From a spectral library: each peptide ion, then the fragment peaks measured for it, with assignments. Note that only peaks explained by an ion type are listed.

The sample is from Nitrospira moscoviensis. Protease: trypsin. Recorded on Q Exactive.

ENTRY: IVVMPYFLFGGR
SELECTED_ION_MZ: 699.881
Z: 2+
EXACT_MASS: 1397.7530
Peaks
104.053 -> 6 Imm-M,
112.086 -> 2 Imm-R-NH3,
120.080 -> 14 Imm-F,
136.075 -> 10 Imm-Y,
158.091 -> 2 y1-NH3,
171.148 -> 3 internal VV-CO,
175.118 -> 13 y1,
185.164 -> 53 a2,
199.144 -> 5 internal VV,
213.159 -> 100 b2,
232.140 -> 2 y2,
233.127 -> 11 internal PY-CO,
233.163 -> 2 internal FL-CO,
261.122 -> 12 internal PY,
261.156 -> 2 internal FL,
289.160 -> 4 y3,
311.138 -> 2 internal YF,
312.227 -> 32 b3,
408.189 -> 12 internal PYF,
436.228 -> 8 y4,
478.751 -> 4 y8^2+,
521.271 -> 4 internal PYFL,
549.314 -> 7 y5,
696.382 -> 13 y6,
859.442 -> 8 y7,
939.459 -> 2 y8-NH3,
956.495 -> 69 y8,
1087.537 -> 17 y9,
1186.603 -> 20 y10
END
Estimated probability: 99%

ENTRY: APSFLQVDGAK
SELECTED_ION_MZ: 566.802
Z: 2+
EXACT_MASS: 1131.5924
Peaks
84.045 -> 13 Imm-Q-NH3,
84.081 -> 34 Imm-K-NH3,
86.097 -> 83 Imm-L/I,
101.071 -> 35 Imm-Q,
120.081 -> 35 Imm-F,
129.102 -> 58 y1-H2O,
130.086 -> 20 y1-NH3,
141.101 -> 100 a2,
147.112 -> 52 y1,
157.096 -> 42 internal PS-CO,
167.081 -> 15 internal PS-H2O,
169.096 -> 62 b2,
185.092 -> 53 internal PS,
201.123 -> 35 y2-NH3,
207.112 -> 31 internal SF-CO,
235.107 -> 29 internal SF,
238.118 -> 19 b3-H2O,
242.149 -> 23 internal LQ,
256.128 -> 18 b3,
275.170 -> 76 y3,
314.148 -> 14 internal PSF-H2O,
332.159 -> 27 internal PSF,
348.191 -> 18 internal SFL,
390.196 -> 49 y4,
489.264 -> 33 y5,
531.282 -> 28 y10^2+,
599.312 -> 14 y6-H2O,
600.298 -> 25 y6-NH3,
617.319 -> 33 y6,
730.404 -> 54 y7,
877.470 -> 46 y8,
964.502 -> 80 y9
END
Estimated probability: 99%

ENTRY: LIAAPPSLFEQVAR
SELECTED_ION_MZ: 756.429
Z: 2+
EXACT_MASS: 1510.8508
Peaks
175.118 -> 20 y1,
199.179 -> 71 a2,
227.174 -> 90 b2,
256.165 -> 17 internal IAA,
298.211 -> 69 b3,
473.279 -> 12 y4,
523.783 -> 25 y9^2+,
572.308 -> 100 y10^2+,
749.392 -> 21 y6,
949.508 -> 21 y8,
1143.612 -> 98 y10
END
Estimated probability: 99%